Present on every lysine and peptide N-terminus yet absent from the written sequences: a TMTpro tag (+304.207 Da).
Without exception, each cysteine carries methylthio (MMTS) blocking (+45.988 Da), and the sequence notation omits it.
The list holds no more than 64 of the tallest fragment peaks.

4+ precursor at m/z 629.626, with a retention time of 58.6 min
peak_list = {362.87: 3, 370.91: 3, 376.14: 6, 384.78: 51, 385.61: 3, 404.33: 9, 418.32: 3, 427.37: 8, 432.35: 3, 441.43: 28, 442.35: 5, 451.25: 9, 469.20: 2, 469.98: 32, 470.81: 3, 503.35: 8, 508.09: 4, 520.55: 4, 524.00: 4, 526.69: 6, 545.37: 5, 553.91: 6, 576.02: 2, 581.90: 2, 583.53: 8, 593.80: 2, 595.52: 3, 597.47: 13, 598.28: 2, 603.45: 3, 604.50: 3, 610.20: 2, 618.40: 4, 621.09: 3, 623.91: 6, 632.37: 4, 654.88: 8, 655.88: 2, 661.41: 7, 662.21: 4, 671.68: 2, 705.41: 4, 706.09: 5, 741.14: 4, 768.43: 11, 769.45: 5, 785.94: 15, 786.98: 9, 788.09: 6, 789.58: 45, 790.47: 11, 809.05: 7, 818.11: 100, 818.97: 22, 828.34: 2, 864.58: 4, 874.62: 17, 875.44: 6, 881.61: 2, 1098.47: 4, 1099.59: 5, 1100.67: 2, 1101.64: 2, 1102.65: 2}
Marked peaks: 451.25 = y1; 597.47 = y4++; 789.58 = y8++; 818.11 = y9++; 874.62 = y10++; 583.53 = y10+++; 404.33 = b1; 503.35 = b2; 768.43 = b4; 384.78 = b4++; 881.61 = b5; 441.43 = b5++; 469.98 = b6++; 553.91 = b8++; 603.45 = a3; 769.45 = b4 13C
ID: VVQHLGPATDFYKK
Estimated probability: 0.99
Modifications: only the fixed ones
Calculated monoisotopic mass: 2514.4780 Da
Explained intensity: 60%
Protein's organism: Homo sapiens
Residues the ladder does not order: Q3-H4, P7-A8, T9-D10, F11-K13

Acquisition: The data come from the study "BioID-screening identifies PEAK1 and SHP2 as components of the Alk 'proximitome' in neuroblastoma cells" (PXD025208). The sample comes from Homo sapiens. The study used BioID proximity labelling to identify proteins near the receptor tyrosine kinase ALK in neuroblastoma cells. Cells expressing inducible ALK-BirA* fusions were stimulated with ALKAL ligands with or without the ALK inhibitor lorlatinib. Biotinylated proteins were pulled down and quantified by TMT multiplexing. Recorded for this sample: strain: neuroblastoma cell line expressing inducible ALK-BirA*; material: cells; extract: streptavidin pull-down of biotinylated proteins. The peptides come from proteins digested with trypsin. For these measurements the instrument was Orbitrap Fusion Lumos and fragmentation was done by CID. Fragment m/z values are accurate only to about 0.5.